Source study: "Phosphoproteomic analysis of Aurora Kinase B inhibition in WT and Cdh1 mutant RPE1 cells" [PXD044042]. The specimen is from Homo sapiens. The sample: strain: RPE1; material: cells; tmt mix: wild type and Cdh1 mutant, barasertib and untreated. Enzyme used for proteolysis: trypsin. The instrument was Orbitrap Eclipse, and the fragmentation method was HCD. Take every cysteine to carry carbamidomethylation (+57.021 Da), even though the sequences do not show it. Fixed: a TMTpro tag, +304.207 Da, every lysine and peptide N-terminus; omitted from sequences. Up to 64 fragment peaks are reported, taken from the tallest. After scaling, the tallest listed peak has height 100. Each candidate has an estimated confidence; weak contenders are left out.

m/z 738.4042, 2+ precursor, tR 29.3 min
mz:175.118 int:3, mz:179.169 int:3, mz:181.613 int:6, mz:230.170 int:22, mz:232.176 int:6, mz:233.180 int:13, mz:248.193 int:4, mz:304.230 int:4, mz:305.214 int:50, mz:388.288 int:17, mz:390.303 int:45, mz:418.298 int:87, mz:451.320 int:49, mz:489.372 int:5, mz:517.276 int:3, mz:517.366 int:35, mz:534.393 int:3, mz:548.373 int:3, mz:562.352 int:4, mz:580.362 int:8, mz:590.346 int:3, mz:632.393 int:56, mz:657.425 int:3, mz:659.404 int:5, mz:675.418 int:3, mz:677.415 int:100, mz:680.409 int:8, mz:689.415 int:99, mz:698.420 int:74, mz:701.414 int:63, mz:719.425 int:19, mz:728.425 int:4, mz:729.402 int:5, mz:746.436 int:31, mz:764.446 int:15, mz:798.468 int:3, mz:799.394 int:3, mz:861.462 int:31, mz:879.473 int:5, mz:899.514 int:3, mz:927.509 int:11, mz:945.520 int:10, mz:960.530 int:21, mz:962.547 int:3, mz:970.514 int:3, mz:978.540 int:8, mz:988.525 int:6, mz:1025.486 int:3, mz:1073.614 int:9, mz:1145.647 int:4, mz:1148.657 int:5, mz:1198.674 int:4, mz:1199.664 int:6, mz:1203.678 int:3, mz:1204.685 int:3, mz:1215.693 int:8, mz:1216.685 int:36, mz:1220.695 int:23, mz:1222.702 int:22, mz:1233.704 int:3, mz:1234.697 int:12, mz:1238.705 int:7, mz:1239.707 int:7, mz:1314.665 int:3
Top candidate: IVDS(+79.97)PEK (99%)
Modifications: phosphorylation on S4 | Bonds covered: 6 of 6 | Neutral mass: 1474.794 Da | Order not shown by the fragments: none
Labelled peaks: intact tag at 305.214 | a1 at 390.303 | b1 at 418.298 | y1 at 451.320 | a2 at 489.372 | b2 at 517.366 | y2-H2O at 562.352 | y2 at 580.362 | b3 at 632.393 | y3-H2O at 659.404 | y3 at 677.415 | precursor-H3PO4^2+ at 689.415 | b4-H3PO4 at 701.414 | precursor-H2O^2+ at 729.402 | y4-H3PO4 at 746.436 | b5-H3PO4 at 798.468 | b4 at 799.394 | y5-H3PO4 at 861.462 | b6-H3PO4 at 927.509 | y6-H3PO4 at 960.530 | b6 at 1025.486